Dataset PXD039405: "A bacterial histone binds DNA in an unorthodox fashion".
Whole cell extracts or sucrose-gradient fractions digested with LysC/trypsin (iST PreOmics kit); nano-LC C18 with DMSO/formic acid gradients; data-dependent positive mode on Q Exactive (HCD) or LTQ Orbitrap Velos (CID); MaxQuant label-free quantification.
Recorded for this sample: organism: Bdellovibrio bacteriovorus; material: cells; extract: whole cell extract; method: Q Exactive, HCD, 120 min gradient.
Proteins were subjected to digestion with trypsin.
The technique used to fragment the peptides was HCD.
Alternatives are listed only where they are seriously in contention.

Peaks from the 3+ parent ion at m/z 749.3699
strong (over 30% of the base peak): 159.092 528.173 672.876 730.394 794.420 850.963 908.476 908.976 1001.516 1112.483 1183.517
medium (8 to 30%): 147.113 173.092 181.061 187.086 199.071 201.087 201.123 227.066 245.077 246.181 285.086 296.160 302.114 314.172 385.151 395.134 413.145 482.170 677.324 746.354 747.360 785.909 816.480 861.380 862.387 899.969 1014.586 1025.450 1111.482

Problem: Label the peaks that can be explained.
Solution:
- 147.113: y1
- 159.092: imm. W
- 227.066: b2-H2O
- 245.077: b2
- 246.181: y2
- 296.160: internal PTP
- 302.114: internal DW
- 413.145: b3-H2O
- 528.173: b4-H2O
- 672.876: y13++
- 730.394: y14++
- 785.909: y15-NH3++
- 794.420: y15++
- 816.480: y8
- 850.963: y16++
- 899.969: y17-NH3++
- 908.476: y17++
- 908.976: y17++ iso1
- 1001.516: y18++
- 1014.586: y10

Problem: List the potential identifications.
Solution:
- EDWDLQDSSRPTPLTTSAVK [99%]

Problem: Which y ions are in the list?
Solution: y1, y2, y8, y10, y13, y14, y15, y16, y17 and y18.